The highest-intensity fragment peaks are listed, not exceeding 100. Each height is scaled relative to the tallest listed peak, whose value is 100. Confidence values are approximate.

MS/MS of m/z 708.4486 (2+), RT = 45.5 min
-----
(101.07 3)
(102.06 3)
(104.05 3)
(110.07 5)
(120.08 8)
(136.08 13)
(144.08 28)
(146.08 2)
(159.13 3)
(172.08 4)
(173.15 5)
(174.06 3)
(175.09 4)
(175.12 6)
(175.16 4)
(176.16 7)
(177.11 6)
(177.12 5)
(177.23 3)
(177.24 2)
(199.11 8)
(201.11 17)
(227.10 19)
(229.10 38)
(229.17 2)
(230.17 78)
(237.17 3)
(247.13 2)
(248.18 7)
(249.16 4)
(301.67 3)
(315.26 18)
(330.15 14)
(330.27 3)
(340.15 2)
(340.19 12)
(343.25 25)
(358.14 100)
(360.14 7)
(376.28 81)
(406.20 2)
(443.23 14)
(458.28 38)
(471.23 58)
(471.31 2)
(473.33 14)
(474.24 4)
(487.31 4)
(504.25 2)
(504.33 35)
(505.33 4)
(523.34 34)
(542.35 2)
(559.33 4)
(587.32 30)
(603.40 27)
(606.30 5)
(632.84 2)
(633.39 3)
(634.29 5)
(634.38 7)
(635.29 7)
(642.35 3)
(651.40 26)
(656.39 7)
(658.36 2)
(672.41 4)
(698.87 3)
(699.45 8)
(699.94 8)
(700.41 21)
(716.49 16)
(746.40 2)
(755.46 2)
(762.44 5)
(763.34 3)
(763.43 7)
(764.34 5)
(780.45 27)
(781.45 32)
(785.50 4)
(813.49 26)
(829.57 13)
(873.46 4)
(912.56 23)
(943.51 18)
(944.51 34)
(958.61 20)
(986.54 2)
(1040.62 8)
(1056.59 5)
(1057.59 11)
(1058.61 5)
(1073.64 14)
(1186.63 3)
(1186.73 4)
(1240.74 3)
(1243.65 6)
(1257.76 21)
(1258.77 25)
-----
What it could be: {"(+229.16)-IN(+0.98)ELLVQK(+229.16)": "confident"}
PTMs: a TMT 6/10/11-plex tag on the N-terminus, deamidation on N2 and a TMT 6/10/11-plex tag on K8
Molecular formula: C59[13C]8H116N12[15N]2O18
Calculated mass: 1414.8801 Da
Mass error: +1.8 ppm
Explained intensity: 39%
Backbone bonds with an ion: 7 of 7
Source protein: uroporphyrinogen-III C-methyltransferase (cobA, A0ABX6NLR4)
Position in protein: 67-74
Protein's organism: Oceanidesulfovibrio marinus
Residues whose order the peaks leave open: none
Peaks accounted for: 101.07 -> imm(Q); 102.06 -> imm(E); 230.17 -> tag ion; 315.26 -> a1; 343.25 -> b1; 376.28 -> y1; 458.28 -> b2; 487.31 -> y2-NH3; 504.33 -> y2; 559.33 -> a3; 587.32 -> b3; 603.40 -> y3; 672.41 -> a4; 699.45 -> precursor-H2O²⁺; 699.94 -> precursor-NH3²⁺; 700.41 -> b4; 716.49 -> y4; 785.50 -> a5; 813.49 -> b5; 829.57 -> y5; 912.56 -> b6; 958.61 -> y6; 1040.62 -> b7; 1073.64 -> y7

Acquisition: The sample is from Oceanidesulfovibrio marinus. Sample conditions: run type: fraction series; strain: CS1; material: cells. Cleavage enzyme: trypsin. The mass spectrometer used was Q Exactive Plus, with HCD as the fragmentation method.